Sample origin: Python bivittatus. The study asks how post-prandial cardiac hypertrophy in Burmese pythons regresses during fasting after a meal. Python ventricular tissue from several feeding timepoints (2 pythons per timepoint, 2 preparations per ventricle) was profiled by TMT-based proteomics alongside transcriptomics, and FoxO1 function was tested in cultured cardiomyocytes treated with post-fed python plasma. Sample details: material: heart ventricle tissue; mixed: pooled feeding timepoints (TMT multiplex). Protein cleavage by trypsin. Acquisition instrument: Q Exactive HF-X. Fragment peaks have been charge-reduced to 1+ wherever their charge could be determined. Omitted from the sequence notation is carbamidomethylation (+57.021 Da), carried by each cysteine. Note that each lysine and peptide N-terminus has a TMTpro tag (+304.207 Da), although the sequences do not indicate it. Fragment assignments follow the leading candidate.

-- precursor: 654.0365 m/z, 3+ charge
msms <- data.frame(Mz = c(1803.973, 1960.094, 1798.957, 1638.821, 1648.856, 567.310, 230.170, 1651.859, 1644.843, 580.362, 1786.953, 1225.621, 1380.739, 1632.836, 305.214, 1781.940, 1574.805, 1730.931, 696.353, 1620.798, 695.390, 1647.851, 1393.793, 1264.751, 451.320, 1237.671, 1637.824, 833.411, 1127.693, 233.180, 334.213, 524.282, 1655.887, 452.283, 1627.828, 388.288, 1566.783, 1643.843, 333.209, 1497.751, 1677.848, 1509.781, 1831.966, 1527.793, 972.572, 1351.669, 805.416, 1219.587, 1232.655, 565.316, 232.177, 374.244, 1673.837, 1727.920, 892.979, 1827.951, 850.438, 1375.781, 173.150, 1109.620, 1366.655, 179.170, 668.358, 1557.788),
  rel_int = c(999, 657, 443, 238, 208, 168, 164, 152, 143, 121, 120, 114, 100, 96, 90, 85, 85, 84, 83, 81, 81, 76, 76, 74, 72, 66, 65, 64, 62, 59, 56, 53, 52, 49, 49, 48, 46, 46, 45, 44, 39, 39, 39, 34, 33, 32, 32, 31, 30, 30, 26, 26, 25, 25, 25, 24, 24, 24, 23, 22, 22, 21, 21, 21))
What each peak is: 451.320: y1 +K; 580.362: y2 +E; 695.390: y3 +D; 1127.693: y4 +K; 1264.751: y5 +H; 1393.793: y6 +E; 452.283: b1 +F; 567.310: b2 +D; 696.353: b3 +E; 833.411: b4 +H; 1380.739: b6 +KD; 1509.781: b7 +E; 1375.781: y6-H2O; 668.358: a3; 805.416: a4; 1960.094: prec; 305.214: intact tag
Best match: FDEHKDEK
Confidence: 0.99
Could also be: n/a
Formula: C69[13C]21H141N15[15N]6O26
Backbone bonds with an ion: 7 of 7
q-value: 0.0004
Taxon: Python bivittatus
Measured neutral mass: 1959.088 Da